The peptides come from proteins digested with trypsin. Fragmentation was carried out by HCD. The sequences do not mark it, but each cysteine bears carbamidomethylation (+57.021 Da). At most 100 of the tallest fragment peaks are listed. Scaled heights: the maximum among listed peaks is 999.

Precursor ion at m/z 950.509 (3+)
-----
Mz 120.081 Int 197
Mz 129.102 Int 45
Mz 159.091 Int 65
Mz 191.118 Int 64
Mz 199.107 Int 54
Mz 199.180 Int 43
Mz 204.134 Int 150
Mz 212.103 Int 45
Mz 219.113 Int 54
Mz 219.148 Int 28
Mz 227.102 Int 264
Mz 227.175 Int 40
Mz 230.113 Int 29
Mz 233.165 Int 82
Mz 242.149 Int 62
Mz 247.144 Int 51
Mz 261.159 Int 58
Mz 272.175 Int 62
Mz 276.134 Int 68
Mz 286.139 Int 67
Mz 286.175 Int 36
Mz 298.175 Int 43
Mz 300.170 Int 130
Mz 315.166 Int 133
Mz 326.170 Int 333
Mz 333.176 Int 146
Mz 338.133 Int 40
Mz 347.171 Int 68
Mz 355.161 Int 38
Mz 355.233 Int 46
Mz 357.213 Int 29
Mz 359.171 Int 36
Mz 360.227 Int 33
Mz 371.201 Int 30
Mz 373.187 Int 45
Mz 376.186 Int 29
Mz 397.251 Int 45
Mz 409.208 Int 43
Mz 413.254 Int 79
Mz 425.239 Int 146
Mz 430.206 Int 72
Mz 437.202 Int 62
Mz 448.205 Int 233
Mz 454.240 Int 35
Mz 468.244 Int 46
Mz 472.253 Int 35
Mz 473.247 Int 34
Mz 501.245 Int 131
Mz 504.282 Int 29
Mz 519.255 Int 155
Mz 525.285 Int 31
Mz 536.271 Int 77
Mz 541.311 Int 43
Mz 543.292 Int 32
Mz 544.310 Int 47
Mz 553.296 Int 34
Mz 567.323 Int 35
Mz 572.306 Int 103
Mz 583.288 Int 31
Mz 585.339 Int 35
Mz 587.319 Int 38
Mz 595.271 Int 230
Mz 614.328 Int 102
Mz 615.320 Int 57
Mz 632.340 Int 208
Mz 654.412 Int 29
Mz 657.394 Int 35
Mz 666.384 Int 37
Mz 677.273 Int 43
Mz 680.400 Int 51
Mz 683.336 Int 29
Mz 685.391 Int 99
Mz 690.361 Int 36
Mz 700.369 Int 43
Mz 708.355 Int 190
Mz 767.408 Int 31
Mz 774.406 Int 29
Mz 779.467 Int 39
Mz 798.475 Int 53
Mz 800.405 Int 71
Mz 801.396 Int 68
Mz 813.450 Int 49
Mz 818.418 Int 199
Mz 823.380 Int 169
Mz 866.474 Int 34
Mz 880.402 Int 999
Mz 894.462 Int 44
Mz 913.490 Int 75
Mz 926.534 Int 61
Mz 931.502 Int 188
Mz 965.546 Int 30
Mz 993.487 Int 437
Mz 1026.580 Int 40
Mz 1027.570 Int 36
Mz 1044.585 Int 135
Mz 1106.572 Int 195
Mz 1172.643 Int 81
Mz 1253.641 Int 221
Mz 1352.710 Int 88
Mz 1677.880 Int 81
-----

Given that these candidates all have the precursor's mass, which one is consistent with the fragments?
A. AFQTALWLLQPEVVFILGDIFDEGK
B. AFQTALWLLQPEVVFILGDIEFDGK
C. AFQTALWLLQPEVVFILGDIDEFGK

The answer is A. Per candidate, the matched b and y ions number 20 for A, 18 for B and 18 for C.

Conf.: secure
Fragment ions:
y8	880.402
y9	993.487
internal PEV	326.170
internal PE	227.102
y4	448.205
y5	595.271
y11	1253.641
b6	632.340
b7	818.418
imm F	120.081
y10	1106.572
y6	708.355
b8	931.502
y7	823.380
b5	519.255
y2	204.134
y3	333.176
internal PEVV	425.239
b9	1044.585
y3-H2O	315.166
b5-H2O	501.245
internal LW	300.170
internal PEVVF	572.306
b6-H2O	614.328
internal PEVVFI	685.391
y12	1352.710
internal FI-CO	233.165
y15	1677.880
b10	1172.643
internal LWL	413.254
b8-H2O	913.490
b4-H2O	430.206
b7-H2O	800.405
b7-NH3	801.396
b3	347.171
internal FQ	276.134
internal LGD	286.139
imm W	159.091
a2	191.118
internal LQ	242.149
internal LW-CO	272.175
internal FI	261.159
internal PE-CO	199.107
b2	219.113
internal VF	247.144
internal LQPE	468.244
internal LLQ	355.233
y1-H2O	129.102
internal QT-H2O	212.103
y16-H2O^2	894.462
internal WLLQ	541.311
internal LL-CO	199.180
b9-H2O	1026.580
internal LL	227.175
internal QPE	355.161
internal TAL	286.175
internal TALW	472.253
internal VFI	360.227
internal DIF	376.186
internal QT	230.113
internal VF-CO	219.148